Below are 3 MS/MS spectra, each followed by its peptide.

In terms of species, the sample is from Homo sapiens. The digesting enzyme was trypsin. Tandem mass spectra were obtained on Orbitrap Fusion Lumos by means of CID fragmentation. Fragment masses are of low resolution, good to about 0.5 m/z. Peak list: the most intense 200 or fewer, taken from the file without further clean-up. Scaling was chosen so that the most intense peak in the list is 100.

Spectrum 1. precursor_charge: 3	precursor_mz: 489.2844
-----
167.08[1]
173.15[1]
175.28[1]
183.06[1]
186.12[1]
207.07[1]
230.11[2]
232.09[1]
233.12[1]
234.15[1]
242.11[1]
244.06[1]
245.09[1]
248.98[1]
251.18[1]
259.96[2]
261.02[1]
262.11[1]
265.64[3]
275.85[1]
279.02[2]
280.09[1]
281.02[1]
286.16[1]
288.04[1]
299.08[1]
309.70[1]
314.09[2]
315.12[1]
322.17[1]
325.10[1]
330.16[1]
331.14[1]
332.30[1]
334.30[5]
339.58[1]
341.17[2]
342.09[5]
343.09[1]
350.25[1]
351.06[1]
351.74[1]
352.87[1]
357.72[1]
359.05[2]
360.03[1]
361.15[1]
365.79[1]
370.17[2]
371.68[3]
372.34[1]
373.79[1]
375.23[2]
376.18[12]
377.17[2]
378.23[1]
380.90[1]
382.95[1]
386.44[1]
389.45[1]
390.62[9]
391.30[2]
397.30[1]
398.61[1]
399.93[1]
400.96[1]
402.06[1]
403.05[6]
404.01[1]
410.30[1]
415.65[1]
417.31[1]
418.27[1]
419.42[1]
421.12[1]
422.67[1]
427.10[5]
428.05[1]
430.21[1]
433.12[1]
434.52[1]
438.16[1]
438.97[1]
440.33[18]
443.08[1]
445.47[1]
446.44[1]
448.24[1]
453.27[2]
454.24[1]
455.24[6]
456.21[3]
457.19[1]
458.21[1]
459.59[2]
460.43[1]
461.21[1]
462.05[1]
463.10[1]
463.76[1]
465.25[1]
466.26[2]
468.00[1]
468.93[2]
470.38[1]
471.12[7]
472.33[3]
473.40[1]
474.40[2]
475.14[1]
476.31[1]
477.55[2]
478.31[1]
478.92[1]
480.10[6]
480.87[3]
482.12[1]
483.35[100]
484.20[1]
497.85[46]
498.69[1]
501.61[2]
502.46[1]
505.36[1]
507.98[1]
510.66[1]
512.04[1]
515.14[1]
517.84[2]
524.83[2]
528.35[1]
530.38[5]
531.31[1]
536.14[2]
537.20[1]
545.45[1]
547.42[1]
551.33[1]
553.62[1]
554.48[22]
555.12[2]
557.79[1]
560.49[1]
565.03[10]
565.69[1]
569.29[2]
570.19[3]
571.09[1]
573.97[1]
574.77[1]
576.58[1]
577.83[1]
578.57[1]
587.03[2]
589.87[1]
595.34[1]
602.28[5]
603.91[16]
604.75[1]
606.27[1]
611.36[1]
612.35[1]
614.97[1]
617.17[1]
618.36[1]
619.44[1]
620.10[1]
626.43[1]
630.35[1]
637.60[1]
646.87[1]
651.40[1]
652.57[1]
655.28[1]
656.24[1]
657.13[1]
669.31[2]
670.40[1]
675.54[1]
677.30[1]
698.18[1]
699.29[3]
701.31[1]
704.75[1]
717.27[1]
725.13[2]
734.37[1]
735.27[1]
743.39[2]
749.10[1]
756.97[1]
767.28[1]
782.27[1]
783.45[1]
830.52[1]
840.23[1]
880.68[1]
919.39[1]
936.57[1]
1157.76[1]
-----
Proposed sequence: QMVIDVLHPGK[+229.1629]
Assignment confidence: 99%
Fragment annotation: 376.18 is y1+, 530.38 is y3+, 265.64 is y3++, 334.30 is y4++, 390.62 is y5++, 440.33 is y6++, 497.85 is y7++, 554.48 is y8++, 603.91 is y9++, 403.05 is y9+++, 468.93 is b8++, 342.09 is b3-NH3+, 455.24 is b4-NH3+, 569.29 is b5-H2O+, 570.19 is b5-NH3+, 483.35 is p-H2O+++, 377.17 is y1+ isotope, 531.31 is y3+ isotope, 571.09 is b5-NH3+ isotope

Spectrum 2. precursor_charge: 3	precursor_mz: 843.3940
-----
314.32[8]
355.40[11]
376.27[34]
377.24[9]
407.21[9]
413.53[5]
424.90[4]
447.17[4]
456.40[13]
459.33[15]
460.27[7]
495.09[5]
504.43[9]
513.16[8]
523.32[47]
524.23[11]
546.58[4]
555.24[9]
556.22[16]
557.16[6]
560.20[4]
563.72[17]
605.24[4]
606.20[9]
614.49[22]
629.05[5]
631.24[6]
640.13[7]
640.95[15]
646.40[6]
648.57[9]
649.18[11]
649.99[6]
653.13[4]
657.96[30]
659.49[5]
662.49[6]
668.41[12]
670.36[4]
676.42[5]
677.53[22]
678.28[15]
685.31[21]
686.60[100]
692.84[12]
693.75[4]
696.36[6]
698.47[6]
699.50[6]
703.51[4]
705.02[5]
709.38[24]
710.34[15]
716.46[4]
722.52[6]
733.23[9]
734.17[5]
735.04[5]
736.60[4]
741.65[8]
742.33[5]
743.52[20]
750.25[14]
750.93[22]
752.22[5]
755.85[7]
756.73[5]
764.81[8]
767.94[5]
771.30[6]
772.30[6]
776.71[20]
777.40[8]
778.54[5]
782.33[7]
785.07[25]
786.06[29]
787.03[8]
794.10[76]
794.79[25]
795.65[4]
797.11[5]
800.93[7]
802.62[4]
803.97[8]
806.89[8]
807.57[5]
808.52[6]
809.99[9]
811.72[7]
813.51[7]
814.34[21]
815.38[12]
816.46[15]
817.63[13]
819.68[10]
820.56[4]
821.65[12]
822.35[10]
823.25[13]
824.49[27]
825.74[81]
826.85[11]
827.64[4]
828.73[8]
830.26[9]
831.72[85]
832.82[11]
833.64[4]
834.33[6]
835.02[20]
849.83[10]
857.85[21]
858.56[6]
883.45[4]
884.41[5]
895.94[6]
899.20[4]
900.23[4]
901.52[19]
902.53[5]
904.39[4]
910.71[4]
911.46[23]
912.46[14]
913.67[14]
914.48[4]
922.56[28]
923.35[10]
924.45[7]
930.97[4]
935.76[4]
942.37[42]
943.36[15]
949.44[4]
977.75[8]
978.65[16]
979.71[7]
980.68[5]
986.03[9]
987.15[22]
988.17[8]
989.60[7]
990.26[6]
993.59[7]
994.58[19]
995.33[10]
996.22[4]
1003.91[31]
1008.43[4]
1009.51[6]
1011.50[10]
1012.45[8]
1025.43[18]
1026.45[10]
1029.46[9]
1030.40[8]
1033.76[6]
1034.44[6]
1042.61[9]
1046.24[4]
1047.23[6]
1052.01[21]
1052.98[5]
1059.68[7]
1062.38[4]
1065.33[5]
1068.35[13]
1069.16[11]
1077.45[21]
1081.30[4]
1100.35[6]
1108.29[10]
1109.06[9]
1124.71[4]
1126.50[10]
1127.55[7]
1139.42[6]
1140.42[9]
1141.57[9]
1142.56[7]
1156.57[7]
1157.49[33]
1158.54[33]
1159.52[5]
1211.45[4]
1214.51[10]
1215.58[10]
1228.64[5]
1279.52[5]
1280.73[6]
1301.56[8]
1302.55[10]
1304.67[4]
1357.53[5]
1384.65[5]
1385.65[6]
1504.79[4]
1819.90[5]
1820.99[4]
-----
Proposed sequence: IAELEEEQSQGSTTNSDWM[+15.9949]K[+229.1629]
Assignment confidence: 99%
Fragment annotation: 376.27 is y1+, 523.32 is y2+, 709.38 is y3+, 355.40 is y3++, 824.49 is y4+, 911.46 is y5+, 456.40 is y5++, 1025.43 is y6+, 1126.50 is y7+, 563.72 is y7++, 614.49 is y8++, 657.96 is y9++, 686.60 is y10++, 750.25 is y11++, 794.10 is y12++, 857.85 is y13++, 922.56 is y14++, 987.15 is y15++, 1108.29 is y17++, 556.22 is b5+, 685.31 is b6+, 814.34 is b7+, 942.37 is b8+, 1029.46 is b9+, 1157.49 is b10+, 1214.51 is b11+, 1301.56 is b12+, 1819.90 is b17+, 1003.91 is b18++, 1077.45 is b19++, 1008.43 is y6-NH3+, 1011.50 is b9-H2O+, 1384.65 is b13-H2O+, 692.84 is b13-H2O++, 743.52 is b14-H2O++, 901.52 is b17-H2O++, 994.58 is b18-H2O++, 377.24 is y1+ isotope, 524.23 is y2+ isotope, 557.16 is b5+ isotope, 815.38 is b7+ isotope, 912.46 is y5+ isotope, 943.36 is b8+ isotope, 1026.45 is y6+ isotope, 1127.55 is y7+ isotope, 1820.99 is b17+ isotope

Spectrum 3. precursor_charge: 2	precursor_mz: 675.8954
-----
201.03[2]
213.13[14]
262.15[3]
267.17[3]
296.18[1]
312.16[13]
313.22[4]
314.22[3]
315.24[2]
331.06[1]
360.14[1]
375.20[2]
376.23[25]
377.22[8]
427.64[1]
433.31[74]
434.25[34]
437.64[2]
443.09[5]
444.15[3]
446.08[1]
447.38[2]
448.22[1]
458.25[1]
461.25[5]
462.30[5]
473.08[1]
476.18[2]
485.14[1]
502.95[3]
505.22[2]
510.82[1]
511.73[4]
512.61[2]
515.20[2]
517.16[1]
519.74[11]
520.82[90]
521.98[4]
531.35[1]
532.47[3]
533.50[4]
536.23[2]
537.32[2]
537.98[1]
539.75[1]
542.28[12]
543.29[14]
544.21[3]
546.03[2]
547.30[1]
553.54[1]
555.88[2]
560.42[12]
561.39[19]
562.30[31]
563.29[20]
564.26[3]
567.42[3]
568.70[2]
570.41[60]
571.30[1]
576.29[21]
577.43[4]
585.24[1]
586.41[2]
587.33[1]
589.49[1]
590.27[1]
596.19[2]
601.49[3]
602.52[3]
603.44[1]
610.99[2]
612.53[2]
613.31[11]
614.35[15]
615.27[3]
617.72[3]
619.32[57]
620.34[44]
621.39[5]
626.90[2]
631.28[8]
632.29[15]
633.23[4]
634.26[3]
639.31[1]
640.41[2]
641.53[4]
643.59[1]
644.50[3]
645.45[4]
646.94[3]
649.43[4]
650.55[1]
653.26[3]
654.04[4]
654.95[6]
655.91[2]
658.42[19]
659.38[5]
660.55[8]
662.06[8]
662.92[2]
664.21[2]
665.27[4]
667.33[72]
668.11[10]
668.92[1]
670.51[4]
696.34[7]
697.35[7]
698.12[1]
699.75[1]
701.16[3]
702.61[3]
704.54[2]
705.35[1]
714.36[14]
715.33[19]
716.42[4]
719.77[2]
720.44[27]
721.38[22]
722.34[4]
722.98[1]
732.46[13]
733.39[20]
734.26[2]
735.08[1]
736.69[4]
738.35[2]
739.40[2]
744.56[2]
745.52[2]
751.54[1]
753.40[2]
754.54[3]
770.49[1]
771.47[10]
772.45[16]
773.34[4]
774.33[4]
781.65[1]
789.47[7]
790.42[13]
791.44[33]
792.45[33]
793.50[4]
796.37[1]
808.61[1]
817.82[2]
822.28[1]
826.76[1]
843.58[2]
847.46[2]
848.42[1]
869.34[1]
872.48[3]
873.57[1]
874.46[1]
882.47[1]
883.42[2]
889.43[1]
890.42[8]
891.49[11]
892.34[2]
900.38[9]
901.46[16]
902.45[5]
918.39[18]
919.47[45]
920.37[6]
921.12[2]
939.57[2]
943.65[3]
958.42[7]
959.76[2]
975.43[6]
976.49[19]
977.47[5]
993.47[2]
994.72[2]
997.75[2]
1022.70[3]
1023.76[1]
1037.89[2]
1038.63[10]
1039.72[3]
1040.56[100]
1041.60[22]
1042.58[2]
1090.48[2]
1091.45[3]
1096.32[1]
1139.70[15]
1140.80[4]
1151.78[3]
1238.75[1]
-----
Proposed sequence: TVIFVATGEGK[+229.1629]
Assignment confidence: 99%
Fragment annotation: 376.23 is y1+, 433.31 is y2+, 562.30 is y3+, 619.32 is y4+, 720.44 is y5+, 791.44 is y6+, 890.42 is y7+, 519.74 is y8++, 576.29 is y9++, 314.22 is b3+, 461.25 is b4+, 560.42 is b5+, 631.28 is b6+, 732.46 is b7+, 789.47 is b8+, 918.39 is b9+, 975.43 is b10+, 872.48 is y7-H2O+, 542.28 is b5-H2O+, 613.31 is b6-H2O+, 714.36 is b7-H2O+, 771.47 is b8-H2O+, 900.38 is b9-H2O+, 667.33 is p-H2O++, 377.22 is y1+ isotope, 873.57 is y7-H2O+ isotope